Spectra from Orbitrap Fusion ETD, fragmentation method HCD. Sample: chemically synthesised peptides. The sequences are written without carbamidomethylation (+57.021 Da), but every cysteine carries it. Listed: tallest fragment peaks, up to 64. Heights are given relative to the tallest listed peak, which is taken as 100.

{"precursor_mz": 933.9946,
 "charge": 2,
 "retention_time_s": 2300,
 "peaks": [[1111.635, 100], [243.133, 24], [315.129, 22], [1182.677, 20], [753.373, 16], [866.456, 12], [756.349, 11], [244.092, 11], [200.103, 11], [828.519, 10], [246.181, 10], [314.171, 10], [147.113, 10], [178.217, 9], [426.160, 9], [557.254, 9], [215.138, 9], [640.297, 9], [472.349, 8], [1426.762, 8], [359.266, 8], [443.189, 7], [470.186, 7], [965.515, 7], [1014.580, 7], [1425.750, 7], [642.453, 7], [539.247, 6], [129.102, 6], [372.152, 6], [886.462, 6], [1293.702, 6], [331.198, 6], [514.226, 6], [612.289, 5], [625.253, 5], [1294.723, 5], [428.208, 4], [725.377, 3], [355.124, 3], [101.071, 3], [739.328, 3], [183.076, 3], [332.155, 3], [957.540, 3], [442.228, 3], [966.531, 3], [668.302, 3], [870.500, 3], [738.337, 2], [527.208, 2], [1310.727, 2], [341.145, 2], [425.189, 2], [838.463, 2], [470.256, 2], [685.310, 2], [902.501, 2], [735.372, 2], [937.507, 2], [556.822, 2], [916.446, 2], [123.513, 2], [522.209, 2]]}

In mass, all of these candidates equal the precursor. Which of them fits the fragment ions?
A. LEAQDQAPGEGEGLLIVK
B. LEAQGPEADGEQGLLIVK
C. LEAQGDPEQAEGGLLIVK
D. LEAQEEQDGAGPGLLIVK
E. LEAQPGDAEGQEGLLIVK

It is A, LEAQDQAPGEGEGLLIVK. The counts of b and y ions that match are 17 for A, 9 for B, 10 for C, 9 for D and 9 for E.

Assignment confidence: confident
Peak labels: y1 = 147.113; y2 = 246.181; y3 = 359.266; y4 = 472.349; y6 = 642.453; y8 = 828.519; y10 = 1014.580; y11 = 1111.635; y12 = 1182.677; y13 = 1310.727; y14 = 1425.750; b2 = 243.133; b3 = 314.171; b4 = 442.228; b5 = 557.254; b6 = 685.310; b7 = 756.349; y1-H2O = 129.102; y13-NH3 = 1293.702; b5-H2O = 539.247; b7-H2O = 738.337; b7-NH3 = 739.328; a2 = 215.138; internal-AQ = 200.103; internal-QD = 244.092; internal-AQD = 315.129; internal-PGEG = 341.145; internal-QDQ = 372.152; internal-AQDQ = 443.189; internal-PGEGE = 470.186; internal-PGEGEG = 527.208; Imm-Q = 101.071; y13-NH3 iso1 = 1294.723; y14 iso1 = 1426.762